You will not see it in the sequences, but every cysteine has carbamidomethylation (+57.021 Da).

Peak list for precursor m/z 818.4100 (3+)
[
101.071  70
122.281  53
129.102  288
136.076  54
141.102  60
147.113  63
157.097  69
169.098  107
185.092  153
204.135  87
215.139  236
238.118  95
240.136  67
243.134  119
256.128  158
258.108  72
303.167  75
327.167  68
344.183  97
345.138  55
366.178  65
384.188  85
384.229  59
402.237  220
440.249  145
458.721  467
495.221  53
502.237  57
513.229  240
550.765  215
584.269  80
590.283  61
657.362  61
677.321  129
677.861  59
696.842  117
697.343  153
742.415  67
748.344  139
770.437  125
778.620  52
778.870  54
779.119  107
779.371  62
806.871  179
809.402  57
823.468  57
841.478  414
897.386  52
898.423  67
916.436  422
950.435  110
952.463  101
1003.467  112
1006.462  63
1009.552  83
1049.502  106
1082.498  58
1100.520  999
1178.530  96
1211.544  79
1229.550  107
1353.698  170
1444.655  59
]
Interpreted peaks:
147.113: y1 +K
204.135: y2 +G
590.283: y6
677.321: y7 +S
748.344: y8 +A
916.436: y10 +PA
458.721: y10^2
1003.467: y11 +S
502.237: y11^2
1100.520: y12 +P
550.765: y12^2
1229.550: y13 +E
1444.655: y15 +SQ
806.871: y17^2 +PA
303.167: b3 +SSK
402.237: b4 +V
657.362: b7 +PSA
770.437: b8 +L
841.478: b9 +A
1009.552: b11 +PA
1353.698: b14 +SQE
129.102: y1-18
898.423: y10-18
1082.498: y12-18
1211.544: y13-18
384.229: b4-18
823.468: b9-18
809.402: b17-17^2
141.102: int. AP-28
157.097: int. PS-28
169.098: int. AP
185.092: int. PS
238.118: int. PSA-18
240.136: int. APA
256.128: int. PSA
258.108: int. QE
327.167: int. APAS
345.138: int. SQE
384.188: int. PASQ
440.249: int. PSALA
513.229: int. PASQE
101.071: immonium Q
Assignment: SSKVPSALAPASQEPSPAASAEADGK
Est. probability: 0.99
Modified residues: none | Calculated monoisotopic mass: 2452.2082 Da | Share of listed intensity explained: 76% | Bonds covered: 15 of 25 | From protein: Dynamin-1-like protein (DNM1L, O00429) | Protein positions: 533-558 | Stretches of unproven order: S1-K3, P5-A7, P10-A11, S12-Q13, P17-A18, A21-D24

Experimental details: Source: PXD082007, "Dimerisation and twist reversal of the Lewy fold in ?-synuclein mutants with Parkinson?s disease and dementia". Species: Homo sapiens. Recorded for this sample: material: brain; extract: sarkosyl-insoluble fraction; method: label-free LC-MS/MS, Q Exactive Plus. For digestion, trypsin was used. Acquired with HCD fragmentation.